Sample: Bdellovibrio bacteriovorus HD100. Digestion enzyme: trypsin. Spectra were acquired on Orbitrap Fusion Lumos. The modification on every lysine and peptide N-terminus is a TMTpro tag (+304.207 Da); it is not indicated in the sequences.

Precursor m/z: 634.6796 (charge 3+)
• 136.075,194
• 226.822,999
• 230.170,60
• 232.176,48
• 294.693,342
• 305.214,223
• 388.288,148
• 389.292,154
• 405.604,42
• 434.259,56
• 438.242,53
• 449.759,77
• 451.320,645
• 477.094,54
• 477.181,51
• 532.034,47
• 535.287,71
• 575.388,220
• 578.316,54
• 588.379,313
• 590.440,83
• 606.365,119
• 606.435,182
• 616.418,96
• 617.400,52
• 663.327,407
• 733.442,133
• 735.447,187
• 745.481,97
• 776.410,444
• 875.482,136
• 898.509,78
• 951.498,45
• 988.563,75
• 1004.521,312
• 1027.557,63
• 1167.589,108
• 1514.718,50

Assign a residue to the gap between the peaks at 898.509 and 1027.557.
Gap 129.048: glutamate (E), residue mass 129.043.

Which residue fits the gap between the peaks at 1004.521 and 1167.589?
That is a gap of 163.068, so it matches tyrosine (Y) (residue mass 163.063).

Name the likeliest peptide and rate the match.
* EGGDLVEYFHK (confidence 0.99)

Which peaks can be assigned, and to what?
136.08  imm(Y)
294.69  y2^2
305.21  cleaved tag
434.26  b1
449.76  y4^2
451.32  y1
588.38  y2
663.33  b4
735.45  y3
776.41  b5
875.48  b6
898.51  y4
1004.52  b7
1027.56  y5
1167.59  b8

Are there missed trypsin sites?
No missed sites.

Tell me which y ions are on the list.
y1, y2, y3, y4 and y5.